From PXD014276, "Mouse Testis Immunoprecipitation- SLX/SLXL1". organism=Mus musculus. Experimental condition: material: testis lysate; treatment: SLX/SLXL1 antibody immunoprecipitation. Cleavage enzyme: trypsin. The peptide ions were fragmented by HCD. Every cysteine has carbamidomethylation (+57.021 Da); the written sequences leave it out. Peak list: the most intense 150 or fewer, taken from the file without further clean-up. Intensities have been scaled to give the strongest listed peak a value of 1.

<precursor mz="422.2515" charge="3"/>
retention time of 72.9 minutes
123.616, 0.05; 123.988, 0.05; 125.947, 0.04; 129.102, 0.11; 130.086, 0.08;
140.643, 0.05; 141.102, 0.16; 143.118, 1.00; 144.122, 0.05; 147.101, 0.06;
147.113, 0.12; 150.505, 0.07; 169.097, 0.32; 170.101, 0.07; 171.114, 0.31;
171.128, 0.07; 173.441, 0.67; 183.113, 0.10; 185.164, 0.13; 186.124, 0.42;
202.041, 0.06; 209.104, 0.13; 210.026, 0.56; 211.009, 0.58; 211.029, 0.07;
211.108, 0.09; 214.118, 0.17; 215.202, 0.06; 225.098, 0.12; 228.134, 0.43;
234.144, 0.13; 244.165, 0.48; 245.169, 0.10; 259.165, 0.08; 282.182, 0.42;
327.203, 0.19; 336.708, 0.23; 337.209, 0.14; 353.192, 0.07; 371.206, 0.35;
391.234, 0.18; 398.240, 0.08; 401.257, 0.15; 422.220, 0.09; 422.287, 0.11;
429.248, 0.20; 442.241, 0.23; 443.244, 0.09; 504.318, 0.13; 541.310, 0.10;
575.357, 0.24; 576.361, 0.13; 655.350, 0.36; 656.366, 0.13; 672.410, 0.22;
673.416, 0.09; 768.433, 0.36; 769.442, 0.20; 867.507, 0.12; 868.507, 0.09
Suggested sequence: AVINVLNVAHSK
Posterior probability: 0.99
Modified residues: none
Molecular formula: C56H97N17O16
Theoretical neutral mass: 1263.7299 Da
Error: +2.2 ppm
Bonds covered: 9 of 11
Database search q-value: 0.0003
Source protein: Dynein axonemal heavy chain 8 (Dnah8, Q91XQ0)
Residues: 443-454
Measured neutral mass: 1263.733 Da
Annotated peaks: 129.102 y1-H2O, 130.086 y1-NH3, 143.118 a2, 144.122 a2 iso1, 147.113 y1, 171.114 b2, 234.144 y2, 327.203 int. VIN, 353.192 y3-H2O, 371.206 y3, 398.240 b4, 442.241 y4, 443.244 y4 iso1, 541.310 y5, 655.350 y6, 768.433 y7, 769.442 y7 iso1, 867.507 y8, 868.507 y8 iso1